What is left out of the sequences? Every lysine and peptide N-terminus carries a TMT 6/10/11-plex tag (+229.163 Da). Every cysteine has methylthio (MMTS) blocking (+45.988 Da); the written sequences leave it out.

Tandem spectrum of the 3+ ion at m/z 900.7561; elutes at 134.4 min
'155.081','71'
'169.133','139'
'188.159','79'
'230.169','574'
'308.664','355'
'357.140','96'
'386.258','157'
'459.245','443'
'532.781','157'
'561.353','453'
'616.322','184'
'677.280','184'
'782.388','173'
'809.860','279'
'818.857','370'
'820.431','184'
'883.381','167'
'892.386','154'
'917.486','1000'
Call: RDDECPSTSSPVSFPGSDGGAK
Posterior probability: 90%
Chemical formula: C106[13C]8H180N28[15N]2O41S2
Explained intensity: 90%
Bond coverage: 6 of 21
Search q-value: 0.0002
Neutral mass: 2699.246 Da
Order taken from the database: R1-D3, E4-S10, P11-S13, G16-D18, G19-K22
Annotated peaks:
y4	561.35
y7	820.43
y8	917.49
y8²⁺	459.25
y9²⁺	532.78
b3	616.32
b3²⁺	308.66
b10²⁺	677.28
b13²⁺	818.86
b14²⁺	892.39
b13-H2O²⁺	809.86
b14-H2O²⁺	883.38
PG internal	155.08
PGSD internal	357.14
intact tag	230.17

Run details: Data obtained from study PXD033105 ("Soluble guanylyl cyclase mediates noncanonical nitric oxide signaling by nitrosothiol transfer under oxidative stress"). The study's record names Mus musculus and Rattus norvegicus. The study asks how soluble guanylyl cyclase (GC1) alpha subunit transfers nitrosothiols to other proteins (transnitrosation) under oxidative stress, including to oxidized thioredoxin 1 and RhoA. Cysteine S-nitrosation targets were identified by TMT-labelled quantitative proteomics with biotin-switch enrichment of modified peptides. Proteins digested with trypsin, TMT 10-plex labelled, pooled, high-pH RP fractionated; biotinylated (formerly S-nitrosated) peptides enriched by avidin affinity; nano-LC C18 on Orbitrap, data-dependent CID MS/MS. Proteins were digested with trypsin. MS used: Q Exactive HF.